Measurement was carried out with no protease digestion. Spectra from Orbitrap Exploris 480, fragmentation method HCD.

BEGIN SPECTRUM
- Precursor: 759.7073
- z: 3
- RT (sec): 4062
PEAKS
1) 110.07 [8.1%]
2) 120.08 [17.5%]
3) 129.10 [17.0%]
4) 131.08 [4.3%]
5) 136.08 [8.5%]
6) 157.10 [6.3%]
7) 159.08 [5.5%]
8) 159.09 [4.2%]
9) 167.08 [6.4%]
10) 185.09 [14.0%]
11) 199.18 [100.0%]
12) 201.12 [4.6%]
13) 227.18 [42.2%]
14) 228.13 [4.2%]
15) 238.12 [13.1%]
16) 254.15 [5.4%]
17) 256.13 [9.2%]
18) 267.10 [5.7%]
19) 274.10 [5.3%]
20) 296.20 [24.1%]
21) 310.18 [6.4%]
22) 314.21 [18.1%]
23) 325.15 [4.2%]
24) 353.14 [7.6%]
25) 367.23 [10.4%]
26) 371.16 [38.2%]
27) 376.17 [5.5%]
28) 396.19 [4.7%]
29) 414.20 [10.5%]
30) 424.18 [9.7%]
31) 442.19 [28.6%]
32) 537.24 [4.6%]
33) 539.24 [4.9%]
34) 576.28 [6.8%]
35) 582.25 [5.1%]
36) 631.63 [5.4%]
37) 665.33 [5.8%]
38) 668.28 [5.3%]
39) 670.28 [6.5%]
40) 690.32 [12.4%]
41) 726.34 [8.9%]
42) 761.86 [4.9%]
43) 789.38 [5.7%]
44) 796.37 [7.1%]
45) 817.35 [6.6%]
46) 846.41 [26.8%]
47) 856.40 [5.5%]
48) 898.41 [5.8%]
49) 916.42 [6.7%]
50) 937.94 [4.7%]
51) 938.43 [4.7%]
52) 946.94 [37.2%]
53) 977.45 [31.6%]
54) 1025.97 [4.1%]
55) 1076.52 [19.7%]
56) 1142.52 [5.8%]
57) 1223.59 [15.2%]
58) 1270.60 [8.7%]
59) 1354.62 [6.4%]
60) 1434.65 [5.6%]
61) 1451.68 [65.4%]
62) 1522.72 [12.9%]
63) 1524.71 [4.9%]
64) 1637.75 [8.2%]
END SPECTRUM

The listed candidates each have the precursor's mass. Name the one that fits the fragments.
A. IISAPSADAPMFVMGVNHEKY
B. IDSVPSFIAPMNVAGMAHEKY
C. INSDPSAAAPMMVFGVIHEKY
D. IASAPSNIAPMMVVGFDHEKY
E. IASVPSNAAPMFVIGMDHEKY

Choice A (IISAPSADAPMFVMGVNHEKY). The matched b and y ions number 19 for A, 2 for B, 3 for C, 2 for D and 2 for E.

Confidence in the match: 0.99
Peak identities:
immonium H	110.07
immonium F	120.08
internal GV-CO	129.10
internal SA-CO	131.08
immonium Y	136.08
internal GV	157.10
internal SA	159.08
internal PS-H2O	167.08
internal PS	185.09
a2+	199.18
internal IS	201.12
b2+	227.18
internal SAP-H2O	238.12
internal SAP	256.13
internal SAD	274.10
b3-H2O+	296.20
y2+	310.18
b3+	314.21
b4-H2O+	367.23
internal PSAD	371.16
internal PMF	376.17
internal PSADA	442.19
internal PSADAP	539.24
y4+	576.28
y5+	690.32
y12++	726.34
y13++	761.86
y6+	789.38
y7+	846.41
y16++	898.41
y17-H2O++	937.94
y17-NH3++	938.43
y17++	946.94
y8+	977.45
y19++	1025.97
y9+	1076.52
y10+	1223.59
y11+	1354.62
y12-NH3+	1434.65
y12+	1451.68
y13+	1522.72
y14+	1637.75